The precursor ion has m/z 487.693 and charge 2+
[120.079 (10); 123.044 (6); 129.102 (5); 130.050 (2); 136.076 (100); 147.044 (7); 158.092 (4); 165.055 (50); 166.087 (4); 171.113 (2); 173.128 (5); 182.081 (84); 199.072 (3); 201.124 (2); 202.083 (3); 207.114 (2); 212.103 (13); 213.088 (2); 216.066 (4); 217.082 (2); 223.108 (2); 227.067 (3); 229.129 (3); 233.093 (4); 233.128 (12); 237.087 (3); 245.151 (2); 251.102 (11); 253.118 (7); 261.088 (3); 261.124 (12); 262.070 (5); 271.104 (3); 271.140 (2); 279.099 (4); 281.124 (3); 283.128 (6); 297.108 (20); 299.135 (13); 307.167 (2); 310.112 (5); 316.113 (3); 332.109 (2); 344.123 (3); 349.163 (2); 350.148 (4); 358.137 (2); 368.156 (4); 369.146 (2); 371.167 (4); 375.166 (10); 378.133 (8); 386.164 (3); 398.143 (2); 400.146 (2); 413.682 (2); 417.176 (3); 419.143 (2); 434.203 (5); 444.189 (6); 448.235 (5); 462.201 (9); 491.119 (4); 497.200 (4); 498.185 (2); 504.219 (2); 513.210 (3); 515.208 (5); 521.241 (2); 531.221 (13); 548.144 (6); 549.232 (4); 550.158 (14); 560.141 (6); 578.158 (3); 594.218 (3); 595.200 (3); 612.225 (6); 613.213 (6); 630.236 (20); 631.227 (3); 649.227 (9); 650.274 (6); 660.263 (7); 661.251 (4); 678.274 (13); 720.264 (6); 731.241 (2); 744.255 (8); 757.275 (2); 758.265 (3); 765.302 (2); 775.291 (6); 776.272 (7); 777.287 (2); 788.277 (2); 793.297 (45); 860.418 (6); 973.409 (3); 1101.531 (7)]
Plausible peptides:
- YPNSSEDY [0.90]
- PYNSSEDY [0.05]
The order of two neighbouring residues is in doubt.
Mods: none
Elemental formula: C42H55N9O18
Monoisotopic mass: 973.3665 Da
Intensity explained: 57%
Bonds covered: 6 of 7
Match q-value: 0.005
Neutral mass: 973.371 Da
Residues the ladder does not order: Y1-P2
Fragment assignments for the first candidate: y1 at 182.081 | y2 at 297.108 | b2 at 261.124 | b3 at 375.166 | b4 at 462.201 | b5 at 549.232 | b6 at 678.274 | b7 at 793.297 | y2-H2O at 279.099 | b3-NH3 at 358.137 | b4-H2O at 444.189 | b5-H2O at 531.221 | b6-H2O at 660.263 | b6-NH3 at 661.251 | b7-H2O at 775.291 | b7-NH3 at 776.272 | a2 at 233.128 | a4 at 434.203 | a6 at 650.274 | a7 at 765.302 | internal-SE-H2O at 199.072 | internal-NS at 202.083 | internal-PN at 212.103 | internal-SE at 217.082 | internal-PNS-H2O at 281.124 | internal-PNS at 299.135 | internal-SED at 332.109 | internal-SSED at 419.143 | internal-PNSSE at 515.208 | internal-PNSSED at 630.236 | Y immonium at 136.076

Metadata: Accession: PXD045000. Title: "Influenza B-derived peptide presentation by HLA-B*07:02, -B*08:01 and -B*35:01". Sample origin: Homo sapiens. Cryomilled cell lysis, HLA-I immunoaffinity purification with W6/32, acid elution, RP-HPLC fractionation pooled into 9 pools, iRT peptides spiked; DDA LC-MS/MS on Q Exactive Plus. Sample conditions: strain: C1R.B*35:01; material: B-lymphoblastoid cells; genotype: transfected with HLA-B*35:01; treatment: uninfected; extract: HLA class I peptides immunopurified with W6/32 antibody; fraction: pool 7. Undigested sample; no protease applied.